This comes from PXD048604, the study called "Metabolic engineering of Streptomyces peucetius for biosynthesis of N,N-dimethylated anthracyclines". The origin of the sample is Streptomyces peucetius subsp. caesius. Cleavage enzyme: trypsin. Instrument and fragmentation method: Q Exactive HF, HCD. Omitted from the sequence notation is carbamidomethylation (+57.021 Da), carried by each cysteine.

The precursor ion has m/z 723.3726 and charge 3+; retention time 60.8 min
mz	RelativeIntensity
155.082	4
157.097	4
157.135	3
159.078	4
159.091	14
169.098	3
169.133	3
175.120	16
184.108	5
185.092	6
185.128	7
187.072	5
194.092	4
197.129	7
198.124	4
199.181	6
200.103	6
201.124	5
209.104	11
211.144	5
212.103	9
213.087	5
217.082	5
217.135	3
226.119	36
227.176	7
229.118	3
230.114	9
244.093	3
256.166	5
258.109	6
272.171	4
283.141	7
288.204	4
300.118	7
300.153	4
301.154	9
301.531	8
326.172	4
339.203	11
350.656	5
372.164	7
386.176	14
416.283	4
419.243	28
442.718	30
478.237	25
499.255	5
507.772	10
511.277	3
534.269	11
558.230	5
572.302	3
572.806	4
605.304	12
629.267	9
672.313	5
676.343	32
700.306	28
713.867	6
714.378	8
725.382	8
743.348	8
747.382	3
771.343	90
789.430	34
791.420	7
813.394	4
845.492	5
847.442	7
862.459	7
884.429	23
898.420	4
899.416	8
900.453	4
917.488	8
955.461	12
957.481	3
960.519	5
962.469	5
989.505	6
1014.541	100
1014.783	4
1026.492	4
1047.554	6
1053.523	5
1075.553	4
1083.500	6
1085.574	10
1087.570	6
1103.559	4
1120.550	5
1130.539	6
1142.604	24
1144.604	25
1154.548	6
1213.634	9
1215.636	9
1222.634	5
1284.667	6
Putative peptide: AHYADAAALAAGAPQLAADMLR (prob. 0.99)
Formula: C94H150N28O29S
Calculated monoisotopic mass: 2167.0844 Da
Intensity explained: 67%
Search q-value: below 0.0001
Observed mass: 2167.096 Da
Residues whose order the peaks leave open: A1-H2, A4-D5
Fragment annotation:
157.135 → internal-AL-CO
169.098 → internal-AP
175.120 → y1
185.128 → internal-AL
187.072 → internal-AD
198.124 → internal-PQ-CO
200.103 → internal-AAG
209.104 → b2
226.119 → internal-PQ
256.166 → internal-AAL
258.109 → internal-ADA
288.204 → y2
339.203 → internal-PQL
350.656 → b7(2+)
372.164 → b3
386.176 → b8(2+)
419.243 → y3
442.718 → b9(2+)
478.237 → b10(2+)
499.255 → y9-NH3(2+)
507.772 → y9(2+)
534.269 → y4
558.230 → b5
605.304 → y5
629.267 → b6
672.313 → a7
676.343 → y6
700.306 → b7
743.348 → a8
771.343 → b8
789.430 → y7
884.429 → b9
900.453 → y8-NH3
917.488 → y8
955.461 → b10
1014.541 → y9
1026.492 → b11
1085.574 → y10
1142.604 → y11
1154.548 → b13
1213.634 → y12
1284.667 → y13